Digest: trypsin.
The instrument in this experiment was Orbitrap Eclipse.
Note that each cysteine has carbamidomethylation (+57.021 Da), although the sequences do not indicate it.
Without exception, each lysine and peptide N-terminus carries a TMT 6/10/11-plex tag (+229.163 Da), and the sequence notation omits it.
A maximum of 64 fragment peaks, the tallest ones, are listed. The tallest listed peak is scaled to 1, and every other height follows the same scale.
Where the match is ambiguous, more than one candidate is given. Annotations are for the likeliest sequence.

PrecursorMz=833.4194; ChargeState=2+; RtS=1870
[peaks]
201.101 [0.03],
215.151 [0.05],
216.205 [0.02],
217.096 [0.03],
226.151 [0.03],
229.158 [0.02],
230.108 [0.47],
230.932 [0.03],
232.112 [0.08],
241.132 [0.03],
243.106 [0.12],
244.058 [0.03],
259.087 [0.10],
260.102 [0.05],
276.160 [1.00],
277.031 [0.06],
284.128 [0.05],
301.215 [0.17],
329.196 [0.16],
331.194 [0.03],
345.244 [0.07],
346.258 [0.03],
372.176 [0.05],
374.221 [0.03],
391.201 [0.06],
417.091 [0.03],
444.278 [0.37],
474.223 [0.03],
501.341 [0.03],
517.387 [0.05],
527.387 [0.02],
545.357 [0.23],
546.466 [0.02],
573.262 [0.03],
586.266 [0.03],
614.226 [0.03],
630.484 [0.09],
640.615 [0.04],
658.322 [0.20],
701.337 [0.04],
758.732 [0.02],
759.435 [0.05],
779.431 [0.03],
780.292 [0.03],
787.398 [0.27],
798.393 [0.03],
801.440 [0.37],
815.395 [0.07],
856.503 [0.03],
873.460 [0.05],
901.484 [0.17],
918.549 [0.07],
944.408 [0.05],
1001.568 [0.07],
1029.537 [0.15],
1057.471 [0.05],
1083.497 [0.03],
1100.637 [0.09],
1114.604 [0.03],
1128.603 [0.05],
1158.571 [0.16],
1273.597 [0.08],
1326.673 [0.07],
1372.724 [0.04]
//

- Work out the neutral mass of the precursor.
  Applying (m/z − 1.00728) × 2 yields 1664.824 Da.

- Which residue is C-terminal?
  Arginine, R.

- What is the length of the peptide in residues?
  It contains 12 residues.

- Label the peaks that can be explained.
  y2+ = 276.160, y3+ = 391.201, b2+ = 444.278, y4-CH4SO+ = 474.223, y7-CH4SO+ = 815.395, b6+ = 901.484, b7+ = 1029.537, b8+ = 1128.603, y10-CH4SO+ = 1158.571, y11-CH4SO+ = 1273.597, b10-CH4SO+ = 1326.673

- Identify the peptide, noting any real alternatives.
  VDTLENQVM(+15.99)DTR - 99%

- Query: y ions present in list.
  y2 and y3.

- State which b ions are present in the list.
  b2, b6, b7 and b8.

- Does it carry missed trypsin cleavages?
  No missed cleavages.

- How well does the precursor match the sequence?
  The error is 0.0 ppm relative to the theoretical m/z of 833.4194.